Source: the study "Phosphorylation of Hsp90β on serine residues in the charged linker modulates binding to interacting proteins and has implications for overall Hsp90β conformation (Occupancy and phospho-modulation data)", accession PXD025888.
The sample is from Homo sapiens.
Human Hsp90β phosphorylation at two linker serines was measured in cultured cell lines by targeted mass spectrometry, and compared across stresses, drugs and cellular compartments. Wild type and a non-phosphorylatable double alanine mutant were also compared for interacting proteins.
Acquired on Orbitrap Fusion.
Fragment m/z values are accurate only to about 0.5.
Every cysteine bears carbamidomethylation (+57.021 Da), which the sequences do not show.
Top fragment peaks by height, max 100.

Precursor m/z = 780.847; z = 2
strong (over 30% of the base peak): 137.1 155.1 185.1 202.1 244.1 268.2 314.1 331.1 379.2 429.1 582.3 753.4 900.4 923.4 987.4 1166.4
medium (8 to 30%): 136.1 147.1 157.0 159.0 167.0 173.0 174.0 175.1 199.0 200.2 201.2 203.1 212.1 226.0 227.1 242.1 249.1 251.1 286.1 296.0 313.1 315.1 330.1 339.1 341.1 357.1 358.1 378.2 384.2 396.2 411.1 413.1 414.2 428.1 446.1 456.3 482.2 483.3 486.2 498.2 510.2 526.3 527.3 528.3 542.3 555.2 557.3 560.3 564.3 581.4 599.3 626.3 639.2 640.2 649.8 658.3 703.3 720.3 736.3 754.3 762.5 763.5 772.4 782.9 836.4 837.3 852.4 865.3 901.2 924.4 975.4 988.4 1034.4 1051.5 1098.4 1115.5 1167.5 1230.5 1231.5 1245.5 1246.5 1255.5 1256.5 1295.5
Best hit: SNEDQSM[Oxidation]GNWQIK[Label:13C(6)15N(2)]
Confidence in the match: 0.99
PTMs: oxidation on M7 and a heavy SILAC label on K13 | Calculated mass: 1559.6766 Da | Matched intensity: 46% | Cleavages seen: 11 of 12 | Source protein: Prelamin-A/C (LMNA, P02545) | Protein positions: 458-470 | Protein's organism: Homo sapiens | Precursor neutral mass: 1559.679 Da | Stretches of unproven order: S1-N2
Peaks accounted for: y1 at 155.1, y2 at 268.2, y3 at 396.2, y4 at 582.3, y6 at 753.4, y7 at 900.4, y8 at 987.4, y9 at 1115.5, y10 at 1230.5, b2 at 202.1, b3 at 331.1, b4 at 446.1, b8 at 865.3, y1-H2O at 137.1, y3-H2O at 378.2, y3-NH3 at 379.2, y4-H2O at 564.3, b2-NH3 at 185.1, b3-H2O at 313.1, b3-NH3 at 314.1, b4-H2O at 428.1, b4-NH3 at 429.1, a2 at 174.0, immonium W at 159.0, y6 13C at 754.3, y7 13C at 901.2, y8 13C at 988.4, y10 13C at 1231.5